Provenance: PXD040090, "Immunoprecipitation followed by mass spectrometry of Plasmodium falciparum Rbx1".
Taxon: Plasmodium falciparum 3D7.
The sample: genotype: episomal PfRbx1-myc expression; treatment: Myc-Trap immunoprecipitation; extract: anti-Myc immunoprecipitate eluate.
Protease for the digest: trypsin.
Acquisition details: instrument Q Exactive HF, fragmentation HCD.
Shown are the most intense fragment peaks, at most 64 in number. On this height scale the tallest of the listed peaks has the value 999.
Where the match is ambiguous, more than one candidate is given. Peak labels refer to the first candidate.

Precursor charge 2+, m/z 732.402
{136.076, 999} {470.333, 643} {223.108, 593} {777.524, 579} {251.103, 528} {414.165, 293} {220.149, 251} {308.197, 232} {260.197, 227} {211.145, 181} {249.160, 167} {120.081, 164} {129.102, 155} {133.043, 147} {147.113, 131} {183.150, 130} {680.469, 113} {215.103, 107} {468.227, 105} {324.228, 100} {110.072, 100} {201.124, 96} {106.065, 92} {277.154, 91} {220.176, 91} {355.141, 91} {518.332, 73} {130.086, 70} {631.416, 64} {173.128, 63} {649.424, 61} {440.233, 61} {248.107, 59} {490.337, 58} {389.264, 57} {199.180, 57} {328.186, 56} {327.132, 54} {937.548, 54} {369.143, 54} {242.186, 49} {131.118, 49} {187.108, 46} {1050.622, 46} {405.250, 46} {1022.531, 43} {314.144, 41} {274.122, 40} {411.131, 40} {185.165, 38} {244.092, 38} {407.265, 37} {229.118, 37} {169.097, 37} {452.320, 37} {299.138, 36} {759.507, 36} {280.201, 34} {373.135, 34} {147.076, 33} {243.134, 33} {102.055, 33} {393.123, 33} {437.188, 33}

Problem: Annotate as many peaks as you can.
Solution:
129.10: y1-H2O
130.09: y1-NH3
133.04: imm(C(cam))
136.08: imm(Y)
147.11: y1
183.15: int. PI-CO
211.15: int. PI
223.11: a2
242.19: y2-H2O
249.16: int. YL-CO
251.10: b2
260.20: y2
274.12: int. LC[+57.0215]
277.15: int. YL
299.14: int. YY-CO
308.20: int. PPI
324.23: int. IPI
327.13: int. YY
355.14: int. C[+57.0215]PP
389.26: y7++
405.25: int. PPIP
414.17: b3
437.19: int. YLC[+57.0215]
452.32: y4-H2O
468.23: int. LC[+57.0215]PP
470.33: y4
518.33: int. PPIPI
631.42: int. PPIPIL
680.47: y6
777.52: y7
937.55: y8

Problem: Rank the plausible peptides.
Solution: SYYLC[+57.0215]PPIPILK
ID confidence: confident, 99%

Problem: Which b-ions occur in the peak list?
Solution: b2 and b3.

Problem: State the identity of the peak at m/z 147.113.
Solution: m/z: 147.113 | Ion: y1 | Description: the last residue (K), charge 1+

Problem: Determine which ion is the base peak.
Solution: The peak at m/z 136.076 comes from imm(Y), that is, the immonium ion of tyrosine.